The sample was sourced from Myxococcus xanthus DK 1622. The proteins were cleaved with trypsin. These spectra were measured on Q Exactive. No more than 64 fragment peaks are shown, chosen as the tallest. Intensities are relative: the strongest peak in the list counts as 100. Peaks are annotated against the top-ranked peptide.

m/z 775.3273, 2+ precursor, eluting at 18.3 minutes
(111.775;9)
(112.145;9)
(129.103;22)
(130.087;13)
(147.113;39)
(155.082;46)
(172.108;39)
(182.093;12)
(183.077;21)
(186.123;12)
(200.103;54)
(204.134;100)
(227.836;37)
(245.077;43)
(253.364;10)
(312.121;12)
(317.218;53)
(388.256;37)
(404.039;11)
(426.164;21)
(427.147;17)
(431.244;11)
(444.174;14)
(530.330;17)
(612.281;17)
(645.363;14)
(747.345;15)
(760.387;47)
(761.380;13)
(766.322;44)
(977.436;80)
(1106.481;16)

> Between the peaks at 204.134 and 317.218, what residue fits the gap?
Taking the difference yields 113.084, in agreement with leucine or isoleucine (L/I), residue mass 113.084.

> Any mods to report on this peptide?
Yes, the peptide carries carbamidomethylation on C7.

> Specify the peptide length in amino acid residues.
The peptide has 15 residues.

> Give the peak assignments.
147.113 [y1] | 204.134 [y2] | 317.218 [y3] | 388.256 [y4] | 530.330 [y6] | 645.363 [y7] | 760.387 [y8] | 977.436 [y10] | 1106.481 [y11] | 200.103 [b2] | 444.174 [b4] | 129.103 [y1-H2O] | 130.087 [y1-NH3] | 186.123 [y2-H2O] | 182.093 [b2-H2O] | 183.077 [b2-NH3] | 312.121 [b3-NH3] | 426.164 [b4-H2O] | 427.147 [b4-NH3] | 172.108 [a2] | 766.322 [prec-H2O++] | 245.077 [int(ED)]

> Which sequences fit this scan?
#1 QAEDEGC(cam)DDAAALGK (very strong, 99%)